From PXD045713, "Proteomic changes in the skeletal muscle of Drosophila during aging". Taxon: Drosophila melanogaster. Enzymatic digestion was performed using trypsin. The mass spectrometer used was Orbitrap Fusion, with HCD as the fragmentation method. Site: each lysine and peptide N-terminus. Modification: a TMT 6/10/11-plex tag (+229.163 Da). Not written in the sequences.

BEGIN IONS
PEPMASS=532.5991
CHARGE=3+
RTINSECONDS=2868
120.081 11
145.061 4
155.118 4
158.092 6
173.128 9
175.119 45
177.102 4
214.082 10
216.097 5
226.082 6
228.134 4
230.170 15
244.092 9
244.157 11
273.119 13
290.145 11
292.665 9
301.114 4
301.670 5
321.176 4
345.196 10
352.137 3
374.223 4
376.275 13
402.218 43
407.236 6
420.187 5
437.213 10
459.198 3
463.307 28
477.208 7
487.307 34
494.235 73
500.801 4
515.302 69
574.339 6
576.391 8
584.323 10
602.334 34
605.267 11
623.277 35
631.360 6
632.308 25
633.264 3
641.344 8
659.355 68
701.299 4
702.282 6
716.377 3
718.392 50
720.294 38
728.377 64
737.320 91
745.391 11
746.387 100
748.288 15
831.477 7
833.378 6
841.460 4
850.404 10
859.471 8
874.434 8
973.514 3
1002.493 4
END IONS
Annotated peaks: 175.119 (y1 +R), 290.145 (y2 +D), 437.213 (y3 +F), 494.235 (y4 +G), 623.277 (y5 +E), 737.320 (y6 +N), 850.404 (y7 +I), 345.196 (b1 +D), 402.218 (b2 +G), 515.302 (b3 +I), 602.334 (b4 +S), 659.355 (b5 +G), 746.387 (b6 +S), 859.471 (b7 +I), 973.514 (b8 +N), 158.092 (y1-NH3), 273.119 (y2-NH3), 420.187 (y3-NH3), 477.208 (y4-NH3), 605.267 (y5-H2O), 720.294 (y6-NH3), 833.378 (y7-NH3), 584.323 (b4-H2O), 641.344 (b5-H2O), 728.377 (b6-H2O), 841.460 (b7-H2O), 374.223 (a2), 487.307 (a3), 574.339 (a4), 631.360 (a5), 718.392 (a6), 831.477 (a7), 145.061 (internal SG), 216.097 (internal NE-CO), 226.082 (internal NE-H2O), 228.134 (internal IN), 244.092 (internal NE), 301.114 (internal NEG), 120.081 (immonium F), 230.170 (tag ion)
Best hit: DGISGSINEGFDR
Confidence: very strong, 99%
Modifications: only the fixed ones
Formula: C64[13C]4H107N18[15N]O25
Precursor mass error: -2.2 ppm
Matched intensity: 83%
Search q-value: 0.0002
From protein: Tetraspanin (Tsp42Ei, Q9NB12)
Protein positions: 106-118
Taxon: Drosophila melanogaster
Observed mass: 1594.775 Da
Stretches of unproven order: none